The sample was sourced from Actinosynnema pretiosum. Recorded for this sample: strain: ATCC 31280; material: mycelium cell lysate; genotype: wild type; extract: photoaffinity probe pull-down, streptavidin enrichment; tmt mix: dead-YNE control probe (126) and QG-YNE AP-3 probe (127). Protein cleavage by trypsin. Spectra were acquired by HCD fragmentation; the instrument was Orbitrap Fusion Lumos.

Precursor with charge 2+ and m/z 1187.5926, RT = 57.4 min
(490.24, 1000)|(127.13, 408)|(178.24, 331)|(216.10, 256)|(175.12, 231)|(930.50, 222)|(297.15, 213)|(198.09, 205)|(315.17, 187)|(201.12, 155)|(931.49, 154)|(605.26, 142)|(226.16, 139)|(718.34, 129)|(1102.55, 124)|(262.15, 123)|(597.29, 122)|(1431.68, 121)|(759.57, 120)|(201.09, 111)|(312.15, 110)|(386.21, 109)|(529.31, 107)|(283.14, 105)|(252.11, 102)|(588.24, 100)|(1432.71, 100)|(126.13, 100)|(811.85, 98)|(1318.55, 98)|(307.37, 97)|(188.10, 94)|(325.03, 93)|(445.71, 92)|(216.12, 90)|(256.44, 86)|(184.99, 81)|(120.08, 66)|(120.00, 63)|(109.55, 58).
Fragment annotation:
y1 +R: 175.12
y2 +S: 262.15
y5 +GGN: 490.24
y6 +D: 605.26
y7 +I: 718.34
y9 +LV: 930.50
y11 +GD: 1102.55
y14 +LSE: 1431.68
b2 +NT: 216.10
b3 +V: 315.17
b4 +A: 386.21
y6-NH3: 588.24
b2-H2O: 198.09
b3-H2O: 297.15
a2: 188.10
int AE: 201.09
int TV: 201.12
Sequence: NTVAELSEVLSEGDLVIDGGNSR
Est. probability: 0.99
PTMs: none
Theoretical neutral mass: 2373.1660 Da
Intensity explained: 56%
Organism: Actinosynnema pretiosum
Order not fixed by the main ion series: N1-T2, E5-V9, L10-E12, G13-D14, L15-V16, G19-N21